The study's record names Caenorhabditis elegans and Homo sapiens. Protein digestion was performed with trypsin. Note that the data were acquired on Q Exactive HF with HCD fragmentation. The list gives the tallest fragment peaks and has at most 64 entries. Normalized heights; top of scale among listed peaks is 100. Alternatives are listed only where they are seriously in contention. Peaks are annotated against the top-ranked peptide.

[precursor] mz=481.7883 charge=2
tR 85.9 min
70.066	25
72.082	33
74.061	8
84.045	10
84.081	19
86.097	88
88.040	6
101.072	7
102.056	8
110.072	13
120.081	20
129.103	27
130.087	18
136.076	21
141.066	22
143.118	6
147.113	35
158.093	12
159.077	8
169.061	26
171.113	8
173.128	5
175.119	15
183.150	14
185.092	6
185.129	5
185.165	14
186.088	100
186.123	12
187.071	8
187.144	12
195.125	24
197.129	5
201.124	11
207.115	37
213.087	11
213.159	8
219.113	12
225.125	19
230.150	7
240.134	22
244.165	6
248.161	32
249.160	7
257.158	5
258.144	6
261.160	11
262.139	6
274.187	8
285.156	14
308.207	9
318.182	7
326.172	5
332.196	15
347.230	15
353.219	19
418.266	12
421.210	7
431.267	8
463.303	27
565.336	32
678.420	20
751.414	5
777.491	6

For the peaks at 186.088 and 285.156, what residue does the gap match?
Gap 99.068: valine (V), residue mass 99.068.

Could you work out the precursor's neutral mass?
A neutral mass of 961.562 Da follows from (m/z − 1.00728) × 2.

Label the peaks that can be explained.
{"V immonium": 72.082, "T immonium": 74.061, "K-NH3 immonium": 84.081, "L/I immonium": 86.097, "F immonium": 120.081, "y_1-H2O": 129.103, "y_1-NH3": 130.087, "internal-AV-CO": 143.118, "y_1": 147.113, "a_2": 158.093, "b_2-NH3": 169.061, "internal-AV": 171.113, "internal-VI-CO": 185.165, "b_2": 186.088, "y_4-NH3++": 201.124, "internal-VI": 213.159, "internal-FA": 219.113, "y_2-H2O": 230.150, "y_2": 248.161, "a_3": 257.158, "internal-IF": 261.160, "b_3": 285.156, "internal-FAV": 318.182, "internal-IFA": 332.196, "y_3": 347.230, "y_4": 418.266, "internal-VIFA": 431.267, "y_5": 565.336, "y_6": 678.420, "y_7": 777.491}

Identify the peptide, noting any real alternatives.
1) ANVIFAVTK 99%

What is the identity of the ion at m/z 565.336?
The ion y_5 accounts for m/z 565.336: the last 5 residues (FAVTK), charge 1+.

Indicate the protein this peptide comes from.
Integrin beta pat-3 (pat-3, Q27874, Caenorhabditis elegans), residues 340 to 348.